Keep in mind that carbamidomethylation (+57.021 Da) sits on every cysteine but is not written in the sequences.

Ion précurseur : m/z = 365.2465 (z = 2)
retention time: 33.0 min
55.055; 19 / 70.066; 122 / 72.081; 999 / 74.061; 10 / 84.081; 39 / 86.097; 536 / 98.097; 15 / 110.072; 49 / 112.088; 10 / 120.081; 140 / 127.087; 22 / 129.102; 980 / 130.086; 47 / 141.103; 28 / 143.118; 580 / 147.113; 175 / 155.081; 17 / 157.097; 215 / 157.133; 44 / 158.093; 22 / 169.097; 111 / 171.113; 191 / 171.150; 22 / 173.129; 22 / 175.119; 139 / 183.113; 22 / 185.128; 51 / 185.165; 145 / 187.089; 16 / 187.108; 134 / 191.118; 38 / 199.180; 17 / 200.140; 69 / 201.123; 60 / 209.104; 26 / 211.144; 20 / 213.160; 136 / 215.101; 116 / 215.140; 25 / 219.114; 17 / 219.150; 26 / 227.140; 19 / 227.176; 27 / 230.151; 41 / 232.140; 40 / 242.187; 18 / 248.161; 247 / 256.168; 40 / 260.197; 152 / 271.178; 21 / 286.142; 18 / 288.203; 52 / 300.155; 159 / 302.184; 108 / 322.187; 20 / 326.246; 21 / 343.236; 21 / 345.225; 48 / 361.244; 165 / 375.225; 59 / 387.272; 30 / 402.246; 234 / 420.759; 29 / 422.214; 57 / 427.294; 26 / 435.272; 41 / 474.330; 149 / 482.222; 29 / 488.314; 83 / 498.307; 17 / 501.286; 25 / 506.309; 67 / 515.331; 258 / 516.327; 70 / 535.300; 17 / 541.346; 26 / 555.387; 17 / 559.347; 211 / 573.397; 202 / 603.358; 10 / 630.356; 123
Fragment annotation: 147.113 (y1); 248.161 (y2); 361.244 (y3); 474.330 (y4); 573.397 (y5); 157.097 (b2); 256.168 (b3); 130.086 (y1-NH3); 230.151 (y2-H2O); 343.236 (y3-H2O); 555.387 (y5-H2O); 129.102 (a2); 185.165 (int VL-CO); 199.180 (int LL-CO); 213.160 (int VL); 215.140 (int LT); 227.176 (int LL); 326.246 (int VLL); 427.294 (int VLLT); 72.081 (V immonium); 74.061 (T immonium); 84.081 (K-NH3 immonium); 86.097 (L/I immonium)
Top candidate: GVVLLTK (99%)
Mods: none
Calculated mass: 728.4796 Da
Share of listed intensity explained: 51%
Bond coverage: 5 of 6
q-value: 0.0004
Protein: Probable transcriptional regulatory protein FRAAL2138 (FRAAL2138, Q0RNU9)
Residues: 139-145
Protein's organism: Frankia alni
Neutral mass: 728.478 Da
Residues the ladder does not order: G1-V2

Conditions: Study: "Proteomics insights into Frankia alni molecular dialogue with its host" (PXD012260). The analysed material came from Frankia alni ACN14a. Proteins briefly run into SDS-PAGE, excised as a single band, trypsin-digested; peptides analysed by nanoLC-MS/MS on a Q Exactive HF. The sample: strain: ACN14a. The protein sample was treated with trypsin for digestion.